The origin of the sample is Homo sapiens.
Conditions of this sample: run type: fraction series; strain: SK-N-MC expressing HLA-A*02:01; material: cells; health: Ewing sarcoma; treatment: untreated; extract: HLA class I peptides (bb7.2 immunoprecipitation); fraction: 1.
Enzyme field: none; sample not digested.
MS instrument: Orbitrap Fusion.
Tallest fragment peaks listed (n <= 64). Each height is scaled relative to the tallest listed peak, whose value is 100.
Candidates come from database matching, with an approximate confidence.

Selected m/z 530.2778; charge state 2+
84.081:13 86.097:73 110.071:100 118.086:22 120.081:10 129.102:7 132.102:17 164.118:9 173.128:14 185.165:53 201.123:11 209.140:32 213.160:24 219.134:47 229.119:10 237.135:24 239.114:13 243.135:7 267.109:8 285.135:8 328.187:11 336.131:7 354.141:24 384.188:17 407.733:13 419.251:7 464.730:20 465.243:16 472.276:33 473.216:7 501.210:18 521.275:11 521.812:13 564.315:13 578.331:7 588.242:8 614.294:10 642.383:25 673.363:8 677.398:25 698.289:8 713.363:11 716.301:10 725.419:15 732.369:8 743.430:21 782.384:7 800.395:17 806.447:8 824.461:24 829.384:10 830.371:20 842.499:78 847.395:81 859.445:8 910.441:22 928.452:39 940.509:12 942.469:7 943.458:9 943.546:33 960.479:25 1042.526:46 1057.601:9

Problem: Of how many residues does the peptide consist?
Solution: 9 residues long.

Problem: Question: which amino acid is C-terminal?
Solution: Residue: leucine or isoleucine (L/I).

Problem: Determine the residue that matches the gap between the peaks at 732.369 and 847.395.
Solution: Taking the difference yields 115.026, in agreement with aspartate (D), residue mass 115.027.

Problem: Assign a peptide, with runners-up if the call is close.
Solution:
* VLDTHFSQL [0.99]

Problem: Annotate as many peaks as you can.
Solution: y1 +L (132.102), y6 (732.369), y7 +D (847.395), y8 +L (960.479), b2 +VL (213.160), b3 +D (328.187), b6 +THF (713.363), b7 +S (800.395), b8 +Q (928.452), b8(2+) (464.730), y2-NH3 (243.135), y5-NH3 (614.294), y7-H2O (829.384), y7-NH3 (830.371), y8-H2O (942.469), y8-NH3 (943.458), b7-H2O (782.384), b8-H2O (910.441), a2 (185.165), precursor-H2O(2+) (521.275), LD-CO internal (201.123), LD internal (229.119), TH internal (239.114), HF internal (285.135), DTH-H2O internal (336.131), DTH internal (354.141), THFS internal (473.216), DTHF internal (501.210), L/I immonium (86.097), H immonium (110.071), F immonium (120.081)
Likely interfering peptide: HVLDVIHEV (2+), giving y1 (118.086), b2 (237.135), y3 (384.188), b4 (465.243), b5 (564.315), b6 (677.398)